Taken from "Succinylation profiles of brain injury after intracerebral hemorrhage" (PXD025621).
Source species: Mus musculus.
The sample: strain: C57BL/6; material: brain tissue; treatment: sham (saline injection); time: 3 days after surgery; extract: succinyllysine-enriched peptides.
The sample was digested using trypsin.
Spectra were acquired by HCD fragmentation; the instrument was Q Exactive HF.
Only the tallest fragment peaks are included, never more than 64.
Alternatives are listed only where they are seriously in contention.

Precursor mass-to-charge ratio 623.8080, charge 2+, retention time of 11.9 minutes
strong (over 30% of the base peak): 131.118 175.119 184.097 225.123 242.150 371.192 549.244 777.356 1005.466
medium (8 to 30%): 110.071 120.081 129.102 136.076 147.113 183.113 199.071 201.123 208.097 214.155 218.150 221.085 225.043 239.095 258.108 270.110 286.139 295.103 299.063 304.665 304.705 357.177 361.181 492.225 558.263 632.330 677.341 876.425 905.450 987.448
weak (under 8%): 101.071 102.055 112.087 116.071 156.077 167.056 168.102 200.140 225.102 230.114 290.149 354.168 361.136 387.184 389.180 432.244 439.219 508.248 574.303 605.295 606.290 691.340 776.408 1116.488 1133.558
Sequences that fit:
- LQEVK[Succinyl]GMADR - 90%
Chemical formula: C51H87N15O19S | Theoretical neutral mass: 1245.6023 Da | Precursor error: -0.7 ppm | Organism: Mus musculus | Precursor neutral mass: 1245.601 Da
Annotation: 175.119 [y(1)] | 290.149 [y(2)] | 361.181 [y(3)] | 492.225 [y(4)] | 549.244 [y(5)] | 777.356 [y(6)] | 389.180 [y(6)++] | 876.425 [y(7)] | 1005.466 [y(8)] | 242.150 [b(2)] | 371.192 [b(3)] | 987.448 [y(8)-H2O] | 1116.488 [y(9)-NH3] | 558.263 [y(9)-H2O++] | 225.123 [b(2)-NH3] | 354.168 [b(3)-NH3] | 214.155 [a(2)] | 230.114 [internal QE-CO] | 258.108 [internal QE] | 286.139 [internal K[Succinyl]G] | 357.177 [internal QEV] | 101.071 [Q immonium] | 102.055 [E immonium] | 112.087 [R-NH3 immonium]